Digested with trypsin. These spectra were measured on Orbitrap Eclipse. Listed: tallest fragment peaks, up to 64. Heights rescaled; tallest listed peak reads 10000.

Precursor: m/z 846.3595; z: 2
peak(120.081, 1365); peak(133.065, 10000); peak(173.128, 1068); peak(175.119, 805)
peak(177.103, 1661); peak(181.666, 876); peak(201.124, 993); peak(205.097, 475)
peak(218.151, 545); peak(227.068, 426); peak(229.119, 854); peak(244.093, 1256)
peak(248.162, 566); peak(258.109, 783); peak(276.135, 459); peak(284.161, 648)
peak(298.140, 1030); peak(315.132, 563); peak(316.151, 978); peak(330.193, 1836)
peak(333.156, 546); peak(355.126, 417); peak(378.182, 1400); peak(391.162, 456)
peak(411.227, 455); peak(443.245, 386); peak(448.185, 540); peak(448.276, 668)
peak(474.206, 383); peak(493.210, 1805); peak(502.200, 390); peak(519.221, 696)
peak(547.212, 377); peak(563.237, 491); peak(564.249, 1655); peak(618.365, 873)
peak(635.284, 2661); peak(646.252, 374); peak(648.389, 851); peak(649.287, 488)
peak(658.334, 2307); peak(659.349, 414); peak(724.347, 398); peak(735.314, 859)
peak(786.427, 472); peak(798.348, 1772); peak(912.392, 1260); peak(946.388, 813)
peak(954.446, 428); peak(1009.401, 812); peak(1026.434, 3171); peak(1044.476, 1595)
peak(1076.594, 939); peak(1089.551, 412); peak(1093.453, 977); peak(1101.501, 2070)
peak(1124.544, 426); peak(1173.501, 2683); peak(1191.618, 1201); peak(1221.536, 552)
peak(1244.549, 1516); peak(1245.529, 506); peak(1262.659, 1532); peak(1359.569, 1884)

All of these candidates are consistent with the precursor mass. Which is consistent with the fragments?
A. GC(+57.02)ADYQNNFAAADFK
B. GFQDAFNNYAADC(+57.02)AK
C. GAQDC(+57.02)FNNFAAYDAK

B = GFQDAFNNYAADC(+57.02)AK. How many b and y ions match? 0 for A, 15 for B and 2 for C.

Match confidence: confident
Matched peaks:
218.151	y2
378.182	y3
493.210	y4
564.249	y5
635.284	y6
798.348	y7
912.392	y8
1026.434	y9
1173.501	y10
1244.549	y11
1359.569	y12
205.097	b2
333.156	b3
448.185	b4
519.221	b5
201.124	y2-NH3
547.212	y5-NH3
391.162	y7-NH3++
1009.401	y9-NH3
735.314	y13-H2O++
502.200	b5-NH3
177.103	a2
244.093	internal QD
258.109	internal AAD
276.135	internal FQ
315.132	internal QDA
120.081	imm F